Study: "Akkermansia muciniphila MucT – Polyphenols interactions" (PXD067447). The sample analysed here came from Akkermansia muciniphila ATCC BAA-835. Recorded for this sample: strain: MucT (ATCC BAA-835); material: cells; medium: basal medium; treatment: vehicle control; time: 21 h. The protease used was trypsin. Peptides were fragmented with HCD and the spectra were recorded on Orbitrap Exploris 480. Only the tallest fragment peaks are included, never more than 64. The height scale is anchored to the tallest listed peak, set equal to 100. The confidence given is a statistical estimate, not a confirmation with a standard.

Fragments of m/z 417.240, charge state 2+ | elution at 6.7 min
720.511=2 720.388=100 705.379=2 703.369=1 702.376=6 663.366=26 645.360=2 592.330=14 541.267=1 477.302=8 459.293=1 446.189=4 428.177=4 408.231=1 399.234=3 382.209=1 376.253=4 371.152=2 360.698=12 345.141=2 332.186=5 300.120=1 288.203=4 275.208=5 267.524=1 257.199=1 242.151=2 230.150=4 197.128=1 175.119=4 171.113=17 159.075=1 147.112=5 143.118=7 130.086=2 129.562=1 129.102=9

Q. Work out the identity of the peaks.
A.
  129.102 y1-H2O
  130.086 y1-NH3
  143.118 a2
  147.112 y1
  171.113 b2
  230.150 y4-H2O^2+
  242.151 b3
  257.199 y2-H2O
  275.208 y2
  332.186 y6^2+
  345.141 int GADT
  360.698 y7^2+
  376.253 y3
  408.231 prec-H2O^2+
  459.293 y4-H2O
  477.302 y4
  541.267 b6-H2O
  592.330 y5
  645.360 y6-H2O
  663.366 y6
  702.376 y7-H2O
  720.388 y7

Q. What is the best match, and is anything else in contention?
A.
  LGADTTKK (secure, 99%)

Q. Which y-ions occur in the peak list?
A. y1, y2, y3, y4, y5, y6 and y7.

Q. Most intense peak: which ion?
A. That's y7 at m/z 720.388, in other words the last 7 residues (GADTTKK), charge 1+.

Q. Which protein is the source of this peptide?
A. Histone family protein DNA-binding protein (Amuc_1896, B2UNJ4), residues 14 to 21.